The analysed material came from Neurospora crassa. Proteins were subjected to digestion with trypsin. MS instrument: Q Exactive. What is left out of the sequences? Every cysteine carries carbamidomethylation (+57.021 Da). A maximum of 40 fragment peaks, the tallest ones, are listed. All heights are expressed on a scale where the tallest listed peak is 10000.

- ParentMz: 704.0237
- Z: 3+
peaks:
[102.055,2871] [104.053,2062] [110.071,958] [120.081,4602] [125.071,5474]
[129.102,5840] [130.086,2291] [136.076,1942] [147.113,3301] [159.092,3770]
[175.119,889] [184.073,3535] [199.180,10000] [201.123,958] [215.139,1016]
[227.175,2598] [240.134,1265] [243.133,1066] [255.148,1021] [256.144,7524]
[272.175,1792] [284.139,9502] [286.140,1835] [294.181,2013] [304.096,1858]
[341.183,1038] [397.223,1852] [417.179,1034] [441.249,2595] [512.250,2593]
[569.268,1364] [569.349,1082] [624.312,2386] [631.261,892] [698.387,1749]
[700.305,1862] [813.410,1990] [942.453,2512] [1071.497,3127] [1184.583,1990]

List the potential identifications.
LLPWLDGMLEEDEKFFK (99%)

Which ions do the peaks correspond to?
{"102.055": "Imm-E", "104.053": "Imm-M", "120.081": "Imm-F", "129.102": "y1-H2O", "130.086": "y1-NH3", "147.113": "y1", "159.092": "Imm-W", "199.180": "a2", "215.139": "internal-LE-CO", "227.175": "b2", "243.133": "internal-LE", "256.144": "internal-PW-CO", "284.139": "internal-PW", "286.140": "internal-LDG", "294.181": "y2", "304.096": "internal-DGM", "341.183": "y5-NH3²⁺", "397.223": "internal-LPW", "417.179": "internal-LDGM", "441.249": "y3", "512.250": "internal-PWLD", "569.268": "internal-PWLDG", "569.349": "y4", "698.387": "y5", "813.410": "y6", "942.453": "y7", "1071.497": "y8", "1184.583": "y9"}

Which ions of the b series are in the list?
b2.

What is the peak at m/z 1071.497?
The signal at m/z 1071.497 corresponds to y8, namely the last 8 residues (EEDEKFFK), charge 1+.

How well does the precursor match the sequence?
The calculated value is m/z 704.0237, and the resulting error is 0.0 ppm.